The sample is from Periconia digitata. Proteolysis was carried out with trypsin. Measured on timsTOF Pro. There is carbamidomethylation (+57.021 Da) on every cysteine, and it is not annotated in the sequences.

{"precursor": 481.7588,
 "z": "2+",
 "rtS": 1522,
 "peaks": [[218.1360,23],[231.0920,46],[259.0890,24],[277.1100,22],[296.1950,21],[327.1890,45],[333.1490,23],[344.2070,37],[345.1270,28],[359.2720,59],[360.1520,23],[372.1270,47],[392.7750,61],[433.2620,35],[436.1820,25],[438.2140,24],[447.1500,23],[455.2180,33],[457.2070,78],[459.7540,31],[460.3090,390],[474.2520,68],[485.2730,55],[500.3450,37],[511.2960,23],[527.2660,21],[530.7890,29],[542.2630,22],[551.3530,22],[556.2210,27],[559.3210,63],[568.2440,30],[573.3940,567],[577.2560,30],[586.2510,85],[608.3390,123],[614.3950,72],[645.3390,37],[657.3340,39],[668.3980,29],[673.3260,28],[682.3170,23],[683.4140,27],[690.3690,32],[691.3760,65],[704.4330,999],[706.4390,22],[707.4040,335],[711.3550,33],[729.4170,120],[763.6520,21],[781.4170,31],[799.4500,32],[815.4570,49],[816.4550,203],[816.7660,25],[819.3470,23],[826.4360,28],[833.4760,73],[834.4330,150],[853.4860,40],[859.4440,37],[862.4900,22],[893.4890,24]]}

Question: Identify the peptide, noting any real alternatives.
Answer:
1) EEMITVLK (prob. 0.99)

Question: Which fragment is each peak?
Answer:
704.4330,y6
573.3940,y5
460.3090,y4
816.4550,y7-NH3
586.2510,b5-H2O
833.4760,y7
815.4570,y7-H2O
344.2070,y6-NH3^2+
259.0890,b2

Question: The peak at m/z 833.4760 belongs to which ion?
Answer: The ion observed at m/z 833.4760 is y7. It represents the last 7 residues (EMITVLK), charge 1+.